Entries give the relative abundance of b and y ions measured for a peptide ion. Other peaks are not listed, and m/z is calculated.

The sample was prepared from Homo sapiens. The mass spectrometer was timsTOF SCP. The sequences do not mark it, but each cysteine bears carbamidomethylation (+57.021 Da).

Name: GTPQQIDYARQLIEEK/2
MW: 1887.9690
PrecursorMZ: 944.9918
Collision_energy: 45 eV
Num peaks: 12
276.155 100 y2
405.198 46 y3
518.282 60 y4
625.330 79 b6
631.366 62 y5
740.357 36 b7
915.526 58 y7
974.458 66 b9
986.563 57 y8
1149.626 75 y9
1264.653 38 y10
1377.737 66 y11

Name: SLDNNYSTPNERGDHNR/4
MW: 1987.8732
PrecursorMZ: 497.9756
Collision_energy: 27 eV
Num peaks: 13
201.123 50 b2
316.150 52 b3
426.221 58 y3
430.193 50 b4
442.210 83 y7^2
499.232 55 y8^2
541.248 58 y4
544.236 100 b5
547.758 86 y9^2
598.269 60 y5
641.798 89 y11^2
724.824 46 b13^2
780.351 97 y13^2

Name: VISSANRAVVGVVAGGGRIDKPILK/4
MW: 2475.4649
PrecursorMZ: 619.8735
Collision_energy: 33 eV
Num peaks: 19
260.197 68 y2
300.192 100 b3
400.225 69 b8^2
449.759 68 b9^2
470.334 33 y4
499.293 74 b10^2
577.356 95 y11^2
598.429 44 y5
612.875 87 y12^2
662.409 84 y13^2
711.943 48 y14^2
740.454 69 y15^2
789.988 74 y16^2
799.442 59 b8
898.510 70 b9
997.579 52 b10
1004.077 42 b21^2
1045.631 43 y21^2
1054.600 23 b11

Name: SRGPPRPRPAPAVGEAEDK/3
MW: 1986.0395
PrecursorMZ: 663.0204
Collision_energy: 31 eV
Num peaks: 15
262.140 18 y2
326.188 91 b6^2
391.182 43 y3
452.765 59 b8^2
462.219 67 y4
542.269 100 y11^2
591.262 11 y5
620.320 92 y12^2
648.284 35 y6
668.846 50 y13^2
763.421 67 b15^2
798.940 79 b16^2
872.460 71 y17^2
915.442 63 y9
920.974 68 b18^2